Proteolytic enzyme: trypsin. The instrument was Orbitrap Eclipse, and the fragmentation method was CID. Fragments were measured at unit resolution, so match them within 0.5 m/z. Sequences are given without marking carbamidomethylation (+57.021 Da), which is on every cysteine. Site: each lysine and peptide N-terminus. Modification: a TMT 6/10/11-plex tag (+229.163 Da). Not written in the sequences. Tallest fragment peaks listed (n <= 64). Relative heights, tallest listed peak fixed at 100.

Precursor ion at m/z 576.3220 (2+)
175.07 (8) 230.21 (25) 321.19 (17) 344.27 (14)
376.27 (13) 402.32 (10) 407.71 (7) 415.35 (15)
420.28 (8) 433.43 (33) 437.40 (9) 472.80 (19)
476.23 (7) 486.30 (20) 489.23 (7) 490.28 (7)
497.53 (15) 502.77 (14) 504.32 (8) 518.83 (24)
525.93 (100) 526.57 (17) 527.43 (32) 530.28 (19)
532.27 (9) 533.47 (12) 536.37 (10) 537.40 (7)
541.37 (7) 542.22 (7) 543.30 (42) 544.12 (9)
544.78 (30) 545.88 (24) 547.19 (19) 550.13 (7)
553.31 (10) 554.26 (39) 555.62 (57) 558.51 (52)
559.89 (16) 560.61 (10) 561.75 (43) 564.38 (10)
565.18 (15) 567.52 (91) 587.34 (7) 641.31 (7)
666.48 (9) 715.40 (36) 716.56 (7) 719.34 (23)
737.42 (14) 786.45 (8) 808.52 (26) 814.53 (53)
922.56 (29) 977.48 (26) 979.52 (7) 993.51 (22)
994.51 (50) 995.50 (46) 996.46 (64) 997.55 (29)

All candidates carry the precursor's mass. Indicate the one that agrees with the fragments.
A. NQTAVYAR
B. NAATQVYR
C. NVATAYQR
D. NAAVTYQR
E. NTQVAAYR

Answer: B

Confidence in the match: 99%
Annotation:
ion	m/z
y1	175.07
y2-NH3	321.19
b1	344.27
b2	415.35
y3-NH3	420.28
y3	437.40
b3	486.30
y4	565.18
precursor-H2O 2+	567.52
b4	587.34
y5	666.48
b5	715.40
b5 M+1	716.56
y6-H2O	719.34
y6	737.42
a6	786.45
y7	808.52
b6	814.53
b7	977.48